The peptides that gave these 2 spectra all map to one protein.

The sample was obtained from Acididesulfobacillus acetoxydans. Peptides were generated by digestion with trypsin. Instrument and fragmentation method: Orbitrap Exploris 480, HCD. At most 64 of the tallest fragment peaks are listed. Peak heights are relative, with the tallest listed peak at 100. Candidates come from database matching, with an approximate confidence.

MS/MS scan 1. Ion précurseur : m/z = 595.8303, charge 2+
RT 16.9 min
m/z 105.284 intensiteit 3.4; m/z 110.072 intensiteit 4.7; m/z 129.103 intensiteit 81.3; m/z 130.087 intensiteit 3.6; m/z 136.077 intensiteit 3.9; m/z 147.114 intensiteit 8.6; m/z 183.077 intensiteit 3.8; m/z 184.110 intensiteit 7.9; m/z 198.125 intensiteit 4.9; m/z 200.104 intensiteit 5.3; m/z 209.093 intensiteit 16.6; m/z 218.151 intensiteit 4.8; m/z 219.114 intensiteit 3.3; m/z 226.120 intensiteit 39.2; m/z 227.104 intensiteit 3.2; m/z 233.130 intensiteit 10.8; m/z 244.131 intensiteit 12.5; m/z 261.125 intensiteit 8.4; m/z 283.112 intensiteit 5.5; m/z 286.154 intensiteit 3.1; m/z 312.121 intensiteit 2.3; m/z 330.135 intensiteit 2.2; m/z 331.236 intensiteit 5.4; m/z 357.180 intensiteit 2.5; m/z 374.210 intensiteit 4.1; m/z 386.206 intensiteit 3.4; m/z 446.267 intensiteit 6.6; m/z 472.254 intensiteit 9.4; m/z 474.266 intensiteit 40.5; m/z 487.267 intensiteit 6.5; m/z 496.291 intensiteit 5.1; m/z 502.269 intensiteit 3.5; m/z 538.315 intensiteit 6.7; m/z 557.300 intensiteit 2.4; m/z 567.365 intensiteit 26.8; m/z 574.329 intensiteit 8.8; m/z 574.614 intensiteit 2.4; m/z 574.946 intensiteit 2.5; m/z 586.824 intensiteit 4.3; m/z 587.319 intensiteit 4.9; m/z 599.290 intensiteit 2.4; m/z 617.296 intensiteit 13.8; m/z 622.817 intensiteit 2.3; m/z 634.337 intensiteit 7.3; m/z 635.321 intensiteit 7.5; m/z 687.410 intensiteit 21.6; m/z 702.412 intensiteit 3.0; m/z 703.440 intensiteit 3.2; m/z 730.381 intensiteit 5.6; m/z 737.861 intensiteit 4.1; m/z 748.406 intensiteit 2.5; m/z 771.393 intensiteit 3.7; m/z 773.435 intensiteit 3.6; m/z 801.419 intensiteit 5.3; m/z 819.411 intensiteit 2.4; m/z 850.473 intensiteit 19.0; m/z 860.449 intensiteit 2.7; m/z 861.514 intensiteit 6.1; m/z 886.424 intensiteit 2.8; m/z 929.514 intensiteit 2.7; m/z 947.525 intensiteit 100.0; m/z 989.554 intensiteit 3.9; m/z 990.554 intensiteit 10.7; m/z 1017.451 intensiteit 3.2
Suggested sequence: DKPYLQDLAK
Est. probability: 99%
Runners-up: -
Fragment annotation: y8 at 947.525, y1-H2O at 129.103, y8++ at 474.266, b2-H2O at 226.120, y6 at 687.410, y7 at 850.473, internal-PYLQD at 617.296, b2 at 244.131, internal-PY-CO at 233.130, y5 at 574.329, y1 at 147.114, internal-PY at 261.125, y9++ at 538.315, y4 at 446.267, internal-PYLQDL at 730.381, y3 at 331.236, precursor-NH3++ at 587.319, y2 at 218.151, precursor-H2O++ at 586.824, internal-PYL at 374.210, Imm-Y at 136.077, y1-NH3 at 130.087, internal-PYLQ at 502.269, b2-NH3 at 227.104, y8-H2O at 929.514, internal-LQD at 357.180, y5-NH3 at 557.300
Apparently also in the isolation window: M(+15.99)YTEKVMDHFTNPR/3 at m/z 595.61, with y4 at 487.267, y5 at 634.337, y6 at 771.393, y7 at 886.424

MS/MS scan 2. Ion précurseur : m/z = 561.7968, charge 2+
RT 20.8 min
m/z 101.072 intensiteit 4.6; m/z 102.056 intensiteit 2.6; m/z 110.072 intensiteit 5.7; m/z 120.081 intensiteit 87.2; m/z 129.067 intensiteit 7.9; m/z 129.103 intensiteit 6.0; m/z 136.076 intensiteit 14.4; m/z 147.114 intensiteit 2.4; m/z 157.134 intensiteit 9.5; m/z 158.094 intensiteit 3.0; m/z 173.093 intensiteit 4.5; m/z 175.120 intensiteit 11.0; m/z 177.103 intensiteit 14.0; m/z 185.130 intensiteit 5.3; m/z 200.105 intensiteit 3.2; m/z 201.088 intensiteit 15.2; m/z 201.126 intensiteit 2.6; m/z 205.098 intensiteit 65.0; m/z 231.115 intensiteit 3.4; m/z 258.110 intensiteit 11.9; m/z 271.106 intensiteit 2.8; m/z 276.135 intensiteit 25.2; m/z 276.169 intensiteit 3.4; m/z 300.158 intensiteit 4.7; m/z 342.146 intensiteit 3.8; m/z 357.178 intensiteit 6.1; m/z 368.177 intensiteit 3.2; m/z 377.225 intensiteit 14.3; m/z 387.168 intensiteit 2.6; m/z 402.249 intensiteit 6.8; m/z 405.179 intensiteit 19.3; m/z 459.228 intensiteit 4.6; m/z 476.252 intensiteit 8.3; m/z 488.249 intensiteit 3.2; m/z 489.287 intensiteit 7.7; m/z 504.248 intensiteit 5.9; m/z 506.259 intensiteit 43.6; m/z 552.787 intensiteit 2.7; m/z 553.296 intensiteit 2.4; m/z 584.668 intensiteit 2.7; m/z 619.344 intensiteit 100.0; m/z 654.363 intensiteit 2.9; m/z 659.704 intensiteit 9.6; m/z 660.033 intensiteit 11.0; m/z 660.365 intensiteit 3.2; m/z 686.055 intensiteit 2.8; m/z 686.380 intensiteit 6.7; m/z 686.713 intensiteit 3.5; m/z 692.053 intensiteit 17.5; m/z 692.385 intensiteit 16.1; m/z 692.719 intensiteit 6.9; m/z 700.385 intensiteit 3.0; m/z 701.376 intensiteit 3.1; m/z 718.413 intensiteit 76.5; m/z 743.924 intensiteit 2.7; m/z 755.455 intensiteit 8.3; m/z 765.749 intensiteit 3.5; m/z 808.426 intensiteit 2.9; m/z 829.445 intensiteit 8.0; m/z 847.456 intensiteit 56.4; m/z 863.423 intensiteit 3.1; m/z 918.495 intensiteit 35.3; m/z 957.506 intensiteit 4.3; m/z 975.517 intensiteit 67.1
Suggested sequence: FGAEVLETTR
Est. probability: 99%
Runners-up: -
Fragment annotation: y5 at 619.344, Imm-F at 120.081, y6 at 718.413, y9 at 975.517, b2 at 205.098, y7 at 847.456, y4 at 506.259, y8 at 918.495, b3 at 276.135, b4 at 405.179, internal-AE at 201.088, a2 at 177.103, internal-GAE at 258.110, y1 at 175.120, a5 at 476.252, y7-H2O at 829.445, internal-GA at 129.067, internal-GAEV at 357.178, b5 at 504.248, internal-AEV at 300.158, internal-GA-CO at 101.072, internal-AE-CO at 173.093, y9-H2O at 957.506, y2 at 276.169, y4-H2O at 488.249, y1-NH3 at 158.094, precursor-H2O++ at 552.787, b4-H2O at 387.168, Imm-E at 102.056

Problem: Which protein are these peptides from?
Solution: Pterin binding enzyme (DEACI_0769, A0A8S0Y358).

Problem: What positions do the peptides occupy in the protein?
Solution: DKPYLQDLAK (23-32), FGAEVLETTR (171-180).

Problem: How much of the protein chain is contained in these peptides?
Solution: The covered part amounts to 20 of 264 residues (8%).